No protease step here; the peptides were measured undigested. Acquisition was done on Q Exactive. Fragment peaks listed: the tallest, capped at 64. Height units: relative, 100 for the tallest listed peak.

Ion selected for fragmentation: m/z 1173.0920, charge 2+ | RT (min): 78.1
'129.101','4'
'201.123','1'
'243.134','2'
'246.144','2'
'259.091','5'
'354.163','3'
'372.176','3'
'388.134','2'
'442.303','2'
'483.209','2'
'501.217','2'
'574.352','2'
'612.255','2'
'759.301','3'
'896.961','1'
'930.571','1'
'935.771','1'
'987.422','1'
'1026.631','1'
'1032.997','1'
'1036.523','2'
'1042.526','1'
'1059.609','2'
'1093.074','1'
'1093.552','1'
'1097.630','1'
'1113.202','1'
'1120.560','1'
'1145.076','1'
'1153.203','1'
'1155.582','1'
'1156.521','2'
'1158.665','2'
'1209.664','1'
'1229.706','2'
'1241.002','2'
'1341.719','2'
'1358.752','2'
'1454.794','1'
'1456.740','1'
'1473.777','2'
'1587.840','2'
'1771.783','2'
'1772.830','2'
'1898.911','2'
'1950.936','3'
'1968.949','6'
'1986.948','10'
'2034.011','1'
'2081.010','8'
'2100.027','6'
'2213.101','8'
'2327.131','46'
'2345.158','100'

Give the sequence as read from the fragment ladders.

Neutral precursor mass: 2344.169 Da, from m/z 1173.0920 at charge 2+.

y ladder from the C-terminus, baseline water + proton = 19.018:
y2 246.144: +227.126 = a gap (could be A + R, or L/I + N, or Q + V, in either order)
y? 574.352: +328.208 = a gap, left open
y? 930.571: +356.219 = a gap, left open
y? 1059.609: +129.038 = E
y? 1158.665: +99.056 = V
y? 1229.706: +71.041 = A
y? 1358.752: +129.046 = E
y? 1473.777: +115.025 = D
Between the last y ion and the whole peptide (MH+): 871.40 = a gap, left open

b ladder as read from the N-terminus, with a proton (1.007) as the base:
b2 259.091: +258.084 = tentatively E + E
b3 372.176: +113.085 = L/I
b4 501.217: +129.041 = E
b6 759.301: +258.084 = tentatively E + E
b8 987.422: +228.121 = a gap (could be D + L/I, or E + V, in either order)
b? 1986.948: +999.526 = a gap, left open
b? 2100.027: +113.079 = L/I
b? 2213.101: +113.074 = L/I
Delta mass, final b ion to full peptide (MH+ minus water): 114.07 = N

Given the precursor mass, the b ion at 759.301 and the y ion at 1473.777 break bonds that are 113.11 apart: L/I
Given the precursor mass, the b ion at 1986.948 and the y ion at 574.352 break bonds that are 215.12 apart: a gap (could be K + S, in either order)

What the steps support is [gap 258.084]LE[gap 258.084]LDEAVE[gap 356.219][gap 215.12]LLN; they leave the rest open. Each L may be isoleucine.

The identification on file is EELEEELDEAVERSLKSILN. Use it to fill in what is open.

EE weighs 258.085, for the gap of 258.084.
EE weighs 258.085, for the gap of 258.084.
RSL weighs 356.217, for the gap of 356.219.
KS weighs 215.127, for the gap of 215.12.
Total: 2344.165 Da calculated, 2344.169 Da from the precursor.

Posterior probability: 0.99
Explained peaks:
y2: 246.144
b2: 259.091
b3-H2O: 354.163
b3: 372.176
EEE internal: 388.134
LKSI internal: 442.303
b4-H2O: 483.209
b4: 501.217
y5: 574.352
b5-H2O: 612.255
b6: 759.301
y8: 930.571
b8: 987.422
y9: 1059.609
y10: 1158.665
y11: 1229.706
y12-NH3: 1341.719
y12: 1358.752
y13-NH3: 1456.740
y13: 1473.777
b15: 1771.783
b17-H2O: 1968.949
b17: 1986.948
b18: 2100.027
b19: 2213.101
prec: 2345.158